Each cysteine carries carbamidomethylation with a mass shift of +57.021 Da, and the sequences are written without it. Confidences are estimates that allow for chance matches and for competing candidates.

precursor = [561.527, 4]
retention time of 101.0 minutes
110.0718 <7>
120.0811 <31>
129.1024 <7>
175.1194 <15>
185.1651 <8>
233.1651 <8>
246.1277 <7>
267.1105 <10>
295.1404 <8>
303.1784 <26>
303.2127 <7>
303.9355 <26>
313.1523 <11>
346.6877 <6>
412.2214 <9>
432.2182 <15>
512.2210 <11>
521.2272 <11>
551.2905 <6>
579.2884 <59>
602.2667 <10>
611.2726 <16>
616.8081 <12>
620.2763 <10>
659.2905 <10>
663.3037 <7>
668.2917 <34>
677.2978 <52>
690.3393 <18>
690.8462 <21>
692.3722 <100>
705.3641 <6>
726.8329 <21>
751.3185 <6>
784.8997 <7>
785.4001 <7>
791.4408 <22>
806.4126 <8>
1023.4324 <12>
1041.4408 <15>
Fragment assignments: 175.1194 [y1 +R], 303.1784 [y2 +Q], 432.2182 [y3 +E], 579.2884 [y4 +F], 692.3722 [y5 +L], 346.6877 [y5²⁺], 791.4408 [y6 +V], 705.3641 [y17³⁺], 267.1105 [b2 +EH], 1041.4408 [b8], 521.2272 [b8²⁺], 620.2763 [b10²⁺ +PT], 677.2978 [b11²⁺ +N], 726.8329 [b12²⁺ +V], 690.3393 [b17³⁺], 1023.4324 [b8-H2O], 512.2210 [b8-H2O²⁺], 611.2726 [b10-H2O²⁺], 668.2917 [b11-H2O²⁺], 295.1404 [int. PTN-H2O], 313.1523 [int. PTN], 412.2214 [int. PTNV], 110.0718 [imm(H)], 120.0811 [imm(F)]
Suggested sequence: EHDFFHLDPTNVVLFEQR, 99%
Source protein: UDP-N-acetylhexosamine pyrophosphorylase-like protein 1 (Uap1l1, Q3TW96)
Observed mass: 2242.079 Da
Order not fixed by the main ion series: D3-D8, P9-T10

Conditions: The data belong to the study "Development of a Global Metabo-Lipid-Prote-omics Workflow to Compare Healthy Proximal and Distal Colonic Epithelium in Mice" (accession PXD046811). Sample: Mus musculus. Recorded for this sample: genotype: wild type; health: healthy. The proteins had been digested by trypsin. Instrument: Q Exactive HF-X; fragmentation: HCD.